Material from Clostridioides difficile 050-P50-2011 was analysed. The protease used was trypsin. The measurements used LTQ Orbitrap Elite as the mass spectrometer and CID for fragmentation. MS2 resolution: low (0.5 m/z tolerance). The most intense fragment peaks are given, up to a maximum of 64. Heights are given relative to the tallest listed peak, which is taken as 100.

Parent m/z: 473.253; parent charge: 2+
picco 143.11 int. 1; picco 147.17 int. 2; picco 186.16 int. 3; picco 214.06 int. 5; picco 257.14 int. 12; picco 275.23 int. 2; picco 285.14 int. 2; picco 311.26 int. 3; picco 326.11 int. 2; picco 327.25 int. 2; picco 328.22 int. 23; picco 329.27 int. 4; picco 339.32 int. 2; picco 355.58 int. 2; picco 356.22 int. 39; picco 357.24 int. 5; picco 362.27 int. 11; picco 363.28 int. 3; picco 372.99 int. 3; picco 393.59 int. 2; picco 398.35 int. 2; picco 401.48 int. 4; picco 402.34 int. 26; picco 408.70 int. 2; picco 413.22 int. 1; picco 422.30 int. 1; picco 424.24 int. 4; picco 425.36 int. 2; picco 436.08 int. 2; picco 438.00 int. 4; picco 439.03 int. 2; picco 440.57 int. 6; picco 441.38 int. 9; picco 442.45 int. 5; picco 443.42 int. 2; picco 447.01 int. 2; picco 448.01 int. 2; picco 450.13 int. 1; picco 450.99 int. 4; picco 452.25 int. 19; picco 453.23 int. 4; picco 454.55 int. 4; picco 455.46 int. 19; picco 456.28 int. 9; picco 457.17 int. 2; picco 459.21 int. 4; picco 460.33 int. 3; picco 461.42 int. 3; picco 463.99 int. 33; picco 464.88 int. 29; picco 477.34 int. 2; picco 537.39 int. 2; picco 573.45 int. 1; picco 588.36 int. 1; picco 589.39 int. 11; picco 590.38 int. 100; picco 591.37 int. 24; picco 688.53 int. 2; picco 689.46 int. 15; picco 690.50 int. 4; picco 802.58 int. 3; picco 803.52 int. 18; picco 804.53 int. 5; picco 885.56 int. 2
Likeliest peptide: AANVLN[Deamidated]SGAK
Probability correct: 95%
Mods: deamidation on N6 | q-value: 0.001 | From protein: Ion-translocating oxidoreductase complex subunit B (rnfB, A0AAX3GXE2) | Location: 125-134 | Species: Clostridioides difficile | Observed mass: 944.491 Da
Fragment matches: [(147.17, "y1"), (257.14, "b3"), (275.23, "y3"), (328.22, "a4"), (356.22, "b4"), (357.24, "b4 isotope"), (362.27, "y4"), (363.28, "y4 isotope"), (402.34, "y8^2+"), (441.38, "a5"), (452.25, "b5-NH3"), (453.23, "b5-NH3 isotope"), (459.21, "y5-H2O"), (463.99, "parent-H2O^2+"), (590.38, "y6"), (591.37, "y6 isotope"), (689.46, "y7"), (690.50, "y7 isotope"), (803.52, "y8"), (804.53, "y8 isotope")]